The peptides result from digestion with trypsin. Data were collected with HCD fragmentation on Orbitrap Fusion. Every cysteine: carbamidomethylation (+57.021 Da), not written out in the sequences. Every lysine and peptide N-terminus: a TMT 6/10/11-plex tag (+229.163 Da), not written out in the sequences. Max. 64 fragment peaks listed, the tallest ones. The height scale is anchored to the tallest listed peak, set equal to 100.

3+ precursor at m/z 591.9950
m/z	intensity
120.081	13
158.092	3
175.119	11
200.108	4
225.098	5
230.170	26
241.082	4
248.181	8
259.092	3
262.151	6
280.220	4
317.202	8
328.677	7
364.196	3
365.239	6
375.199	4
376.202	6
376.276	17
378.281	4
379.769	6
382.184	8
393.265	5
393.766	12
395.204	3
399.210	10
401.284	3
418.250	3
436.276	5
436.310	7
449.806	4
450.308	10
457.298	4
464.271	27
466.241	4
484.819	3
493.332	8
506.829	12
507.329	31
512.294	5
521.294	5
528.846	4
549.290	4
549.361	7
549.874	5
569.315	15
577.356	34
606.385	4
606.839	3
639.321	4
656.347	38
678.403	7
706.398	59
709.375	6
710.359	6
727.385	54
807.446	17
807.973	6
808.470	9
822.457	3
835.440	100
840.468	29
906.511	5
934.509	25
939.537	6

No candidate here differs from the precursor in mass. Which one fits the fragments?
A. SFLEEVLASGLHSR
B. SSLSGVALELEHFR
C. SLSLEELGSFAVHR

A: SFLEEVLASGLHSR.

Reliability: 99%
Assignments:
175.119,y_1
262.151,y_2
399.210,y_3
200.108,y_3²⁺
512.294,y_4
569.315,y_5
656.347,y_6
328.677,y_6²⁺
727.385,y_7
364.196,y_7²⁺
840.468,y_8
939.537,y_9
317.202,b_1
464.271,b_2
577.356,b_3
706.398,b_4
835.440,b_5
934.509,b_6
158.092,y_1-NH3
382.184,y_3-NH3
639.321,y_6-NH3
709.375,y_7-H2O
710.359,y_7-NH3
822.457,y_8-H2O
436.276,a_2
549.361,a_3
678.403,a_4
807.446,a_5
906.511,a_6
225.098,int HS
241.082,int EE-H2O
259.092,int EE
395.204,int SGLH
120.081,imm(F)
230.170,whole tag